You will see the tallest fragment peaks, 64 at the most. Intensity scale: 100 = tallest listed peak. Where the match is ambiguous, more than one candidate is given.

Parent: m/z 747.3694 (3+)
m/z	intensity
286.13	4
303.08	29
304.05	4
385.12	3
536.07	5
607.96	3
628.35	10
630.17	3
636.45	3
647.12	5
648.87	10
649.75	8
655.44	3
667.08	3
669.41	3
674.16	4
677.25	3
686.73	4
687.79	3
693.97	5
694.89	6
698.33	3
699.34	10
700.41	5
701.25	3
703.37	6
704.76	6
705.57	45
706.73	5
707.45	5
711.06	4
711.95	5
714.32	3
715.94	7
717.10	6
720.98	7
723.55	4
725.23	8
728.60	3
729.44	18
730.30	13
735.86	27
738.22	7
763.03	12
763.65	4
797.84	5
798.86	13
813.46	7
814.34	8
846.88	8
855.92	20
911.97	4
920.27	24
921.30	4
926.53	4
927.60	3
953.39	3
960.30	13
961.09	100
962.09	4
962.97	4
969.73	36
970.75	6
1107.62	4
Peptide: QC(+71.04)VENADLPEGEKKPIDQR - likely, 70%
Measured neutral mass: 2239.086 Da
Assignments:
| m/z | ion |
|---|---|
| 303.08 | y2 or b2 |
| 385.12 | b3-NH3 |
| 628.35 | y5 |
| 648.87 | y11^2 |
| 699.34 | b6-NH3 or y18-NH3^3 |
| 705.57 | y12^2 |
| 763.03 | y13^2 |
| 798.86 | y14^2 |
| 920.27 | y16^2 |
| 960.30 | b17-H2O^2 or y17-H2O^2 |
| 969.73 | y17^2 or b17^2 |

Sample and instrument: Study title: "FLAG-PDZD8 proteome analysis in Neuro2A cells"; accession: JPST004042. Origin (species): Mus musculus. The sample: strain: Neuro2A; material: cells; extract: anti-FLAG immunoprecipitate, SDS-PAGE separated. The protease used was trypsin. Mass spectrometer: LTQ Orbitrap. Low-resolution MS/MS; allow 0.5 m/z on fragment masses.